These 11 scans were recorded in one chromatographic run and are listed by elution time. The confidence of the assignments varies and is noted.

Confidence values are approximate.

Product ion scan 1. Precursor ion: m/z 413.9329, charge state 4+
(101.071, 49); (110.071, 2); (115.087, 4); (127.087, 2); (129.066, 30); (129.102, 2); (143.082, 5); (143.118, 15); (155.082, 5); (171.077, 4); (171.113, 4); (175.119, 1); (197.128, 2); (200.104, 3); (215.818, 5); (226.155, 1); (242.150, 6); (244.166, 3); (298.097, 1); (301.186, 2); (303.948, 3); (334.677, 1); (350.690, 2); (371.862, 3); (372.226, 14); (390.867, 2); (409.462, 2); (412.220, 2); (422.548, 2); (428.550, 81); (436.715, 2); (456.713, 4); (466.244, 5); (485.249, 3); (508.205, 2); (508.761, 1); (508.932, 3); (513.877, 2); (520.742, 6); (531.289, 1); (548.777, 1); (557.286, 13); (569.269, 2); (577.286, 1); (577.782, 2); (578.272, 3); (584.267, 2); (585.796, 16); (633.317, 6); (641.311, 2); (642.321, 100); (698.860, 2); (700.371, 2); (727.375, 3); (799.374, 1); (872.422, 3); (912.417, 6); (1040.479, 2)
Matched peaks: {"y1": 175.119, "y4": 531.289, "y5²⁺": 334.677, "y7": 912.417, "y7²⁺": 456.713, "y12³⁺": 513.877, "immonium Q": 101.071, "immonium H": 110.071}
Plausible peptides: {"LC[Carbamidomethyl]HDTNEDHQLDR": "90%"}

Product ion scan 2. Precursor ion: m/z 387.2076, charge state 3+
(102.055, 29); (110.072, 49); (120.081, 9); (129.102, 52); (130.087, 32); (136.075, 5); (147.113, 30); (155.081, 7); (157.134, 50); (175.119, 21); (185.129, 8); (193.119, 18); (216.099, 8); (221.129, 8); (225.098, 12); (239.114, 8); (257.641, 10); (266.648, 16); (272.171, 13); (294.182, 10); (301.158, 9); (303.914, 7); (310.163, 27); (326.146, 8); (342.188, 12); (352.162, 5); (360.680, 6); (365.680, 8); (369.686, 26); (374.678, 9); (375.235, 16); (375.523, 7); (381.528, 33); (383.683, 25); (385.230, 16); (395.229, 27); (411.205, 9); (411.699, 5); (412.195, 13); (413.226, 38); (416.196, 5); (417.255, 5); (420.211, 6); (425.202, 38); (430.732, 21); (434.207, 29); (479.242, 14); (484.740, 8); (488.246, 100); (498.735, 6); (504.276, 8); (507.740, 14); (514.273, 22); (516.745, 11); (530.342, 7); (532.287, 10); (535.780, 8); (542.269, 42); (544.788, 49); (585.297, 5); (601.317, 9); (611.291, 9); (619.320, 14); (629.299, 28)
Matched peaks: {"y1": 175.119, "y3": 375.235, "y4": 504.276, "y7²⁺": 430.732, "y8²⁺": 488.246, "y9²⁺": 544.788, "b2": 185.129, "b5": 585.297, "y8-H2O²⁺": 479.242, "y9-H2O²⁺": 535.780, "b9-NH3²⁺": 484.740, "a2": 157.134, "precursor-NH3³⁺": 381.528, "immonium E": 102.055}
Plausible peptides: {"ALDREAETVR": "99%"}

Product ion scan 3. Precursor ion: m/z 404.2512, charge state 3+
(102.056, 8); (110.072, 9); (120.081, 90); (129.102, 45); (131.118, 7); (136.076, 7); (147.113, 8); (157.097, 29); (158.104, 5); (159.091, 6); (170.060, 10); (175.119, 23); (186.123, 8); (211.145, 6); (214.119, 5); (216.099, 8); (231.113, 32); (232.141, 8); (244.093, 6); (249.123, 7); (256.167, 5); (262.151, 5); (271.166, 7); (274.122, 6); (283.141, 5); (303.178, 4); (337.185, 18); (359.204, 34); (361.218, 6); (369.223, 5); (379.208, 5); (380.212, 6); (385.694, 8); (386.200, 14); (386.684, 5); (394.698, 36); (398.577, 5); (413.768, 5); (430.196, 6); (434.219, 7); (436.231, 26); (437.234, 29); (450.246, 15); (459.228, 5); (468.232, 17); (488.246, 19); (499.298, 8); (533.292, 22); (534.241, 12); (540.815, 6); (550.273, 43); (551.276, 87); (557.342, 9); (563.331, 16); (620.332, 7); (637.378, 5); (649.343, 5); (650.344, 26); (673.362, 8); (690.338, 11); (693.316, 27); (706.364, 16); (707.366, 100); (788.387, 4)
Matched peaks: {"y1": 175.119, "y3": 361.218, "y5": 557.342, "y7²⁺": 413.768, "b4²⁺": 271.166, "y9-NH3²⁺": 540.815, "b5-NH3": 637.378, "precursor-NH3³⁺": 398.577}
Plausible peptides: {"IRDRLPVSVR": "90%"}
Apparently also in the isolation window: VGVNGFGR [z=2] - b2 157.097, y2 232.141, b3 256.167, y3 379.208, y4 436.231, y5 550.273, y6 649.343, y7 706.364

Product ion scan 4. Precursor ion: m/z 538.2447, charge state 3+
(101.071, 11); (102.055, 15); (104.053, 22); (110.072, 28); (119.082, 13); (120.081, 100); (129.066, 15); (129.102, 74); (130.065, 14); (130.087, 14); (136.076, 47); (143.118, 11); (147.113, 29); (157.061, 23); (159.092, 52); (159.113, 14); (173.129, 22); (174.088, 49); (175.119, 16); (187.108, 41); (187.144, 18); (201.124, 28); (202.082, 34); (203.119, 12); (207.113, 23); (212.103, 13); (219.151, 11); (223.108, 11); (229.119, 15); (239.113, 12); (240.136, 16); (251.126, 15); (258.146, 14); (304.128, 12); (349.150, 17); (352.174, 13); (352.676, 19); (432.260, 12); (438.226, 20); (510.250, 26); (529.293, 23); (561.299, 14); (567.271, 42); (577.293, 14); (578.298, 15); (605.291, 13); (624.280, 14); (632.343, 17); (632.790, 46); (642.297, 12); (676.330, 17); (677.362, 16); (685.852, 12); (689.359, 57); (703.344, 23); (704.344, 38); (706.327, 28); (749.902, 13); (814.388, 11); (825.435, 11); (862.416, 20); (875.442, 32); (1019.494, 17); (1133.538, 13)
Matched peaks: {"y1": 147.113, "y3": 432.260, "y4": 561.299, "y5": 632.343, "y6": 689.359, "y7": 875.442, "y7²⁺": 438.226, "y9": 1019.494, "y9²⁺": 510.250, "y10": 1133.538, "y10²⁺": 567.271, "y11²⁺": 632.790, "y12²⁺": 706.327, "b2": 202.082, "b3": 349.150, "y1-H2O": 129.102, "y1-NH3": 130.087, "y11-NH3²⁺": 624.280, "a2": 174.088, "internal GA-CO": 101.071, "internal GA": 129.066, "immonium E": 102.055, "immonium M": 104.053, "immonium F": 120.081, "immonium W": 159.092}
Plausible peptides: {"NSFMNGSWGAEERK": "99%"}

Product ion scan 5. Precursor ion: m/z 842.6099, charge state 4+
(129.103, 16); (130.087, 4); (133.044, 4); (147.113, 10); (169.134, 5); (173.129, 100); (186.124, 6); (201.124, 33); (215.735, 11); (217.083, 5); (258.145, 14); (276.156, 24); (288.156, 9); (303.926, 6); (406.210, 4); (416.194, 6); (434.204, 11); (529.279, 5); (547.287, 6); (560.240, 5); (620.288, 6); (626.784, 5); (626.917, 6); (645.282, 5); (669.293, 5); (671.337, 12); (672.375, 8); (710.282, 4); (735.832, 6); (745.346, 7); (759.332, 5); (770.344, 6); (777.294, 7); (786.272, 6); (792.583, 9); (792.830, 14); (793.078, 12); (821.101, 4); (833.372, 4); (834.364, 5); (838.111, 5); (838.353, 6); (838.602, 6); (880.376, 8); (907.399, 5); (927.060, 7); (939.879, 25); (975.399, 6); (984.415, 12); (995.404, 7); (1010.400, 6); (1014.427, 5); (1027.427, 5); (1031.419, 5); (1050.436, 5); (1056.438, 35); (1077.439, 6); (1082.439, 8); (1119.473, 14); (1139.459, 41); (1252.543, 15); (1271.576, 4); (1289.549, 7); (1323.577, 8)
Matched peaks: {"y1": 147.113, "y2": 276.156, "y5": 669.293, "y6": 770.344, "y7": 907.399, "y9": 1119.473, "y9²⁺": 560.240, "y13²⁺": 777.294, "y16²⁺": 939.879, "y16³⁺": 626.917, "y17²⁺": 975.399, "y19²⁺": 1077.439, "y24³⁺": 927.060, "y26³⁺": 984.415, "y27³⁺": 1027.427, "y28³⁺": 1056.438, "y28⁴⁺": 792.583, "b2": 201.124, "b3": 288.156, "b12": 1271.576, "b14²⁺": 745.346, "b28³⁺": 1031.419, "y1-H2O": 129.103, "y1-NH3": 130.087, "y2-H2O": 258.145, "a2": 173.129, "precursor-H2O⁴⁺": 838.111, "precursor-NH3⁴⁺": 838.353, "internal KG": 186.124, "internal SE": 217.083, "immonium C(cam)": 133.044, "y28⁴⁺ 13C": 792.830, "y28⁴⁺ 13C2": 793.078, "precursor-NH3⁴⁺ 13C": 838.602}
Plausible peptides: {"SLSEGDSHC[Carbamidomethyl]LKGFAPVEGC[Carbamidomethyl]GC[Carbamidomethyl]PDHTFMDEK": "99%"}
Apparently also in the isolation window: GSAFAIGSDGLC[Carbamidomethyl]C[Carbamidomethyl]QSR [z=2] - b5 434.204, b6 547.287, y7 880.376, y8 995.404, y9 1082.439, y10 1139.459, y11 1252.543, y12 1323.577

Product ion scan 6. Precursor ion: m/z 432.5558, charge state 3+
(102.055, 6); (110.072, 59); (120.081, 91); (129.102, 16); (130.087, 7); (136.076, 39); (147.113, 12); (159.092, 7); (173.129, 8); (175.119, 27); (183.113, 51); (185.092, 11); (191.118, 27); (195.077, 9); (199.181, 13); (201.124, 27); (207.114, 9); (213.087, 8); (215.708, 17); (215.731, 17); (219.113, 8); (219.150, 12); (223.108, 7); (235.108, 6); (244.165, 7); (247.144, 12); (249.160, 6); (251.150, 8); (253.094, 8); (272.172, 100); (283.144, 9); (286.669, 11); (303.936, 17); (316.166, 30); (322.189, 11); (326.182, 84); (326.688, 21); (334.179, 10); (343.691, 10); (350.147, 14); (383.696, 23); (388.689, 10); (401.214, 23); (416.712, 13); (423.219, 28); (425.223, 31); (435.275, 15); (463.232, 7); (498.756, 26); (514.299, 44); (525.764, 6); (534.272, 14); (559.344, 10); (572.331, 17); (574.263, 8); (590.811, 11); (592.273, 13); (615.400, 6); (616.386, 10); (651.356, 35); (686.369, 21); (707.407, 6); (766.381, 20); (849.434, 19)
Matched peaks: {"y1": 175.119, "y2": 322.189, "y3": 435.275, "y4": 572.331, "y4²⁺": 286.669, "y5": 686.369, "y5²⁺": 343.691, "y6": 849.434, "y6²⁺": 425.223, "y7²⁺": 498.756, "y8²⁺": 534.272, "y6-NH3²⁺": 416.712, "y8-NH3²⁺": 525.764, "b5-H2O": 592.273, "a1": 102.055, "a2": 201.124, "immonium H": 110.072, "immonium F": 120.081, "immonium Y": 136.076}
Plausible peptides: {"EVAFYNHLFR": "99%"}

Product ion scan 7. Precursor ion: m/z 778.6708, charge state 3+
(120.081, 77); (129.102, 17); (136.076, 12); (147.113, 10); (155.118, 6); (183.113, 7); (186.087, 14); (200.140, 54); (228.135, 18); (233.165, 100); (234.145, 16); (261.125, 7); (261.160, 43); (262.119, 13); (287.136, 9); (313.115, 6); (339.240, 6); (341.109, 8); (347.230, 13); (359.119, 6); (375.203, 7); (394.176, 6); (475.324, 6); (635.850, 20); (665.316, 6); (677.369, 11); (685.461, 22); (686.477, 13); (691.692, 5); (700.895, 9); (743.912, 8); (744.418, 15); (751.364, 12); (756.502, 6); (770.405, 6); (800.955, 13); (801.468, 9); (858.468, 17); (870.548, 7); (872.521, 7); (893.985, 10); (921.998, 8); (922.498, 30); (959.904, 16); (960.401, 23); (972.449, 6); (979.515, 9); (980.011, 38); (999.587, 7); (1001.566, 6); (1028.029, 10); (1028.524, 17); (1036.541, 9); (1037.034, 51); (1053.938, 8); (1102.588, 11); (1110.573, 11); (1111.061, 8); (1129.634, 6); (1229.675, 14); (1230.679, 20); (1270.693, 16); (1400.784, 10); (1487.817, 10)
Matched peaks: {"y1": 147.113, "y2": 234.145, "y3": 394.176, "y15²⁺": 959.904, "y17²⁺": 1053.938, "b2": 228.135, "y1-H2O": 129.102, "a2": 200.140, "immonium Y": 136.076, "y15²⁺ 13C": 960.401}
Plausible peptides: {"NISTPYSC[Carbamidomethyl]AMHLSEWYC[Carbamidomethyl]SK": "90%"}

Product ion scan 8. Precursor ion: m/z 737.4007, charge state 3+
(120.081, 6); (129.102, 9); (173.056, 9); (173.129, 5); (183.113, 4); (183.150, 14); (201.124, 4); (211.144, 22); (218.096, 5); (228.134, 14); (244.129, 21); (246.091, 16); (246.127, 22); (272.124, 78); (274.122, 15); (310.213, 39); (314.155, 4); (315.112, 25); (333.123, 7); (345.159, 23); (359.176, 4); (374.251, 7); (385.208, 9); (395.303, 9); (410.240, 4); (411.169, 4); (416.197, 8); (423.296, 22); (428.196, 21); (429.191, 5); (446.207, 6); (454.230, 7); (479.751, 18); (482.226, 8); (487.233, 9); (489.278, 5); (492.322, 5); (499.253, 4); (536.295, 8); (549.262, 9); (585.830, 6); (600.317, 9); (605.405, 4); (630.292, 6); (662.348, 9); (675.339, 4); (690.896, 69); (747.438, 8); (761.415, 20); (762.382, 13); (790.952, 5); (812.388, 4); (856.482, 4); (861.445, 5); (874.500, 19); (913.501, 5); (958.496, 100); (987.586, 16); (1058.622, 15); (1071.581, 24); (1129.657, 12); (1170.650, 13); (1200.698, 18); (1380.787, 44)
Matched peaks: {"y3": 374.251, "y4": 489.278, "y6": 675.339, "y7": 762.382, "y8": 861.445, "y9": 958.496, "y9²⁺": 479.751, "y10": 1071.581, "y10²⁺": 536.295, "y11": 1170.650, "y11²⁺": 585.830, "y13": 1380.787, "y13²⁺": 690.896, "y14²⁺": 747.438, "y15²⁺": 790.952, "y16²⁺": 856.482, "y17²⁺": 913.501, "b2": 173.056, "b3": 272.124, "b4": 385.208, "b5": 499.253, "b6": 630.292, "b5-NH3": 482.226, "a3": 244.129, "internal SI-CO": 173.129, "internal SI-H2O": 183.113, "internal IP-CO": 183.150, "internal SI": 201.124, "internal IP": 211.144, "internal NM-CO": 218.096, "internal IN": 228.134, "internal NM": 246.091, "internal PIV": 310.213, "internal NMS-H2O": 315.112, "internal NMS": 333.123, "internal INM": 359.176, "internal IPIV": 423.296, "internal INMS": 446.207}
Plausible peptides: {"DGVINMSIPIVLPVSADDKAR": "99%"}
Apparently also in the isolation window: C[Carbamidomethyl]LAAALIVLTESGR [z=2] - b2 274.122, b3 345.159, b4 416.197, b5 487.233, y5 549.262, b6 600.317, y6 662.348, y7 761.415, y8 874.500, y9 987.586, y10 1058.622, y11 1129.657, y12 1200.698

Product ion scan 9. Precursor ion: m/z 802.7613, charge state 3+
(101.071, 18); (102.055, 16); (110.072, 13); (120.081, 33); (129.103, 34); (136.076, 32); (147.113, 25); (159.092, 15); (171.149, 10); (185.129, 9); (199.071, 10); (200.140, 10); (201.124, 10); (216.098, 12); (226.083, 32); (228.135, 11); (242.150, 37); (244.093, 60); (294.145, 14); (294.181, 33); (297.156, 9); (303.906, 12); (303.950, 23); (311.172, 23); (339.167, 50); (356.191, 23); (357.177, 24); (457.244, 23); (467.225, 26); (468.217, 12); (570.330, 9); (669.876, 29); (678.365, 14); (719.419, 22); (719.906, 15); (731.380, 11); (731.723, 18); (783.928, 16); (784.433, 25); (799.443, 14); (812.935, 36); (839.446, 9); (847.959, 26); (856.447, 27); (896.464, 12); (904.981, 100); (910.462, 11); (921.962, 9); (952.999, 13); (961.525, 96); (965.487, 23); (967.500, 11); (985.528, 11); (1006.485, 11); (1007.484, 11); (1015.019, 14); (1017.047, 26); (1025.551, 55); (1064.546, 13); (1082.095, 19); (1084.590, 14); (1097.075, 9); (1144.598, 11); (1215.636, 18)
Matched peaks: {"y1": 147.113, "y2": 294.181, "y3": 457.244, "y4": 570.330, "y11²⁺": 669.876, "y13²⁺": 783.928, "y14²⁺": 847.959, "y15²⁺": 904.981, "y16²⁺": 961.525, "y17²⁺": 1025.551, "y18²⁺": 1082.095, "b2": 244.093, "b3": 357.177, "y1-H2O": 129.103, "y14-NH3²⁺": 839.446, "y15-NH3²⁺": 896.464, "y17-NH3²⁺": 1017.047, "b2-H2O": 226.083, "b3-H2O": 339.167, "b4-H2O": 467.225, "b16-NH3²⁺": 910.462, "a1": 102.055, "a2": 216.098, "internal AI": 185.129, "internal NL-CO": 200.140, "internal NL": 228.135, "internal LQ": 242.150, "internal NLQ": 356.191, "immonium Q": 101.071, "immonium F": 120.081, "immonium Y": 136.076, "y13²⁺ 13C": 784.433}
Plausible peptides: {"ENLQLNQEVGAIREELLYFK": "99%"}

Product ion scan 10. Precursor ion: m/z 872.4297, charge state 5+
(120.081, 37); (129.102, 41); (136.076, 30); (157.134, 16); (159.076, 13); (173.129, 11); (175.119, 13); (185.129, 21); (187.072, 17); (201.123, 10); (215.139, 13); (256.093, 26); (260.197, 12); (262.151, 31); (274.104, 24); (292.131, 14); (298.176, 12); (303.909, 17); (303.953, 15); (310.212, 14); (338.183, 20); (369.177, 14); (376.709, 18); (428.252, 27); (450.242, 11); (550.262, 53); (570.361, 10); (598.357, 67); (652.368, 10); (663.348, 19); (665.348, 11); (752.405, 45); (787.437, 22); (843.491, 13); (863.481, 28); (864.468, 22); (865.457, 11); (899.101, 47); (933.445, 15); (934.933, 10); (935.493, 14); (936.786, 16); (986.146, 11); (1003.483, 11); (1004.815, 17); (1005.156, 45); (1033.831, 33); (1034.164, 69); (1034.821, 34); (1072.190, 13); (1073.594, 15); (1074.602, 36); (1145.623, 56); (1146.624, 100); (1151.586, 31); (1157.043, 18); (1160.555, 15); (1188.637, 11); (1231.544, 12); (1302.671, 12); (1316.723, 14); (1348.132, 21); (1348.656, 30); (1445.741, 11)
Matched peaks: {"y1": 175.119, "y6": 752.405, "y6²⁺": 376.709, "y7²⁺": 450.242, "b2": 185.129, "b20²⁺": 1160.555, "y11-H2O²⁺": 663.348, "b8-H2O": 863.481, "a2": 157.134, "immonium F": 120.081, "immonium Y": 136.076}
Plausible peptides: {"LATTALYFTYSALEEEMDRNKDHPAFAPLYFPTELHR": "60%"}

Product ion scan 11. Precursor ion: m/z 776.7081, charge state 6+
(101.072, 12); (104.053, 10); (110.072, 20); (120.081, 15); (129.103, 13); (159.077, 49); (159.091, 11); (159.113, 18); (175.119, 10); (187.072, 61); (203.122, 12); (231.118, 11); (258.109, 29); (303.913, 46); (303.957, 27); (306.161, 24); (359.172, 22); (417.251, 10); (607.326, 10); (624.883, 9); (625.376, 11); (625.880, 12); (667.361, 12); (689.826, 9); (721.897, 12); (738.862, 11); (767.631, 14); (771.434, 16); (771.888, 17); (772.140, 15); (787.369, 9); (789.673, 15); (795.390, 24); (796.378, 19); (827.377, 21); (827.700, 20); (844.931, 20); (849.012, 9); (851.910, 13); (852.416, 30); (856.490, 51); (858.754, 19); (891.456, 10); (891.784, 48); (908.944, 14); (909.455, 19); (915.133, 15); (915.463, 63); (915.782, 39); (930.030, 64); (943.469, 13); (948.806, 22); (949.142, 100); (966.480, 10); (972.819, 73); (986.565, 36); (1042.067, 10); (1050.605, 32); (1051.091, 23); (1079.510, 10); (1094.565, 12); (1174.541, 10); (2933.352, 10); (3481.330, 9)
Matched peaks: {"y1": 175.119, "y2": 306.161, "y5": 607.326, "y12²⁺": 738.862, "y13²⁺": 795.390, "y14²⁺": 844.931, "b18³⁺": 789.673, "b19³⁺": 827.377, "b6-H2O": 667.361, "a2": 159.113, "immonium Q": 101.072, "immonium M": 104.053, "immonium H": 110.072, "immonium F": 120.081, "immonium W": 159.091}
Plausible peptides: {"SVNDLRQEEC[Carbamidomethyl]KYWHYDENLLTSSVVIVFHNEGWSTLMR": "60%"}

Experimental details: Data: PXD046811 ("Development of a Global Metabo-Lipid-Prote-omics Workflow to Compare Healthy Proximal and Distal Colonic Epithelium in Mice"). Material from Mus musculus was analysed. Digestion was done with trypsin. Instrument: Q Exactive HF-X (fragmentation by HCD).